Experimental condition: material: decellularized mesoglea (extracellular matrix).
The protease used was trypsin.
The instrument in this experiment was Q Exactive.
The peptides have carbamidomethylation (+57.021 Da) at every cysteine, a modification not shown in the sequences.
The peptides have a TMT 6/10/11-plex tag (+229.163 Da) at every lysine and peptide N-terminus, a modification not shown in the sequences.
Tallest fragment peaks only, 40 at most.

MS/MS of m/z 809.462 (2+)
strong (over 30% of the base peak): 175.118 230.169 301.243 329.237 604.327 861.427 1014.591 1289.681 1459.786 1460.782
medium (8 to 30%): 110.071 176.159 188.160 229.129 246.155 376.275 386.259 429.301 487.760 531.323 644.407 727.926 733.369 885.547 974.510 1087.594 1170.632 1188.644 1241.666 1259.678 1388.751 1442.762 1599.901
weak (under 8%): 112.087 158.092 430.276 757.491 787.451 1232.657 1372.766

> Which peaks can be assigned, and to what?
112.087: imm R-NH3, 158.092: y1-NH3, 175.118: y1, 229.129: y2-NH3, 230.169: tag ion, 246.155: y2, 301.243: a1, 329.237: b1, 386.259: b2, 430.276: y4, 531.323: y5, 604.327: b3, 644.407: y6, 733.369: b4, 757.491: y7, 861.427: b5, 885.547: y8, 974.510: b6, 1014.591: y9, 1087.594: b7, 1170.632: b8-H2O, 1188.644: b8, 1232.657: y10, 1241.666: b9-H2O, 1259.678: b9, 1289.681: y11, 1372.766: b10

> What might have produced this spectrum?
1. VGW[Dioxidation]EQLLTAIAR, good

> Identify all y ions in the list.
y1, y2, y4, y5, y6, y7, y8, y9, y10 and y11.

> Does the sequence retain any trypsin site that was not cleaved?
No missed sites.